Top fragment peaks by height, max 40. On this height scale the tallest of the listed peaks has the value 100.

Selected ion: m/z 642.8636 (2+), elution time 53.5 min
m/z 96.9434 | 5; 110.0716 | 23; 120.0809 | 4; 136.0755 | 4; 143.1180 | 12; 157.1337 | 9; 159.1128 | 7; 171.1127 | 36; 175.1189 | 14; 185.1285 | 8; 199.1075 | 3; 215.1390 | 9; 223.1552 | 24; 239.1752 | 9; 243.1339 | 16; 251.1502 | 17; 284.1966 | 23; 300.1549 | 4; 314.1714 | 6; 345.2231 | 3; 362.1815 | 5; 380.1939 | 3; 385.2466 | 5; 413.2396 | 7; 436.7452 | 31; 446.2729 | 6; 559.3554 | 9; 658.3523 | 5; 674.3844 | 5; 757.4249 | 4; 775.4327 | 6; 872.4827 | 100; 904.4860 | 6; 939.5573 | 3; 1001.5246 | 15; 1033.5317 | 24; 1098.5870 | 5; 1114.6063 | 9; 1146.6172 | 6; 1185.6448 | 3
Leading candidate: VALEPTDLTVAR, 99%
Chemical formula: C56H97N15O19
Theoretical neutral mass: 1283.7085 Da
Error: +3.2 ppm
Matched intensity: 69%
Protein: Glycine cleavage T protein (Aminomethyl transferase) (Pden_0731, A1AZZ9)
Taxon: Paracoccus denitrificans
Stretches of unproven order: V10-A11
What each peak is: 872.48 (y8); 171.11 (b2); 436.75 (y8++); 284.20 (b3); 243.13 (int LE); 1001.52 (y9); 175.12 (y1); 143.12 (a2); 157.13 (int AL-CO); 559.36 (y5); 1114.61 (y10); 215.14 (int LT); 185.13 (int AL); 413.24 (b4); 446.27 (y4); 775.43 (y7); 314.17 (int ALE); 385.25 (a4); 674.38 (y6); 757.42 (y7-H2O); 345.22 (y3); 199.11 (int PT); 1185.64 (y11)
Probable second peptide in the scan: HIEFVSLAPDR, 2+, precursor 642.34. Ions: 251.15 (b2); 380.19 (b3); 658.35 (y6); 904.49 (y8); 1033.53 (y9); 1146.62 (y10)

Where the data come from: Sample species: Paracoccus denitrificans SD1. The sample: material: cells. Digestion was done with trypsin. How were the spectra acquired? On Orbitrap Exploris 480, using HCD.